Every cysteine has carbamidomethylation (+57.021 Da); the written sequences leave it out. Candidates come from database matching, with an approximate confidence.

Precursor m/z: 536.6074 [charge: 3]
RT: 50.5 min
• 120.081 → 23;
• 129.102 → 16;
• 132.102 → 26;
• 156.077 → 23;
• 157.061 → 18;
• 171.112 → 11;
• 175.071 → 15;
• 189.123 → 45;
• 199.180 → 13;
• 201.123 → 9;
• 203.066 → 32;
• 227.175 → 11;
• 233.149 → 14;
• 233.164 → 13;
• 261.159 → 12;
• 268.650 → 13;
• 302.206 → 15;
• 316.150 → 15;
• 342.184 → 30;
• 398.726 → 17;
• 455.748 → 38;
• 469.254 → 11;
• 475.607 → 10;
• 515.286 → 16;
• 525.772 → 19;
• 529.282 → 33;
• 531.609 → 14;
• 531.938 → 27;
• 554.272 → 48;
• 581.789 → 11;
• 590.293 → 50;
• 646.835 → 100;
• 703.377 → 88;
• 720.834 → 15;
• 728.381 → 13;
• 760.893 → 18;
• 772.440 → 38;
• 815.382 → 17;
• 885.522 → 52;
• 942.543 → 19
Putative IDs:
* SDILEYLKQFNTH [very high, 99%]
Modifications: none; Calculated mass: 1606.7991 Da; Error: +0.8 ppm; Explained intensity: 39%; Measured neutral mass: 1606.800 Da
Peak identities: 156.077 y1 | 525.772 y8^2 | 590.293 y9^2 | 646.835 y10^2 | 703.377 y11^2 | 469.254 y11^3 | 760.893 y12^2 | 203.066 b2 | 316.150 b3 | 175.071 a2 | 120.081 immonium F

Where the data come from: Fragmentation by HCD. Sample: chemically synthesised peptides.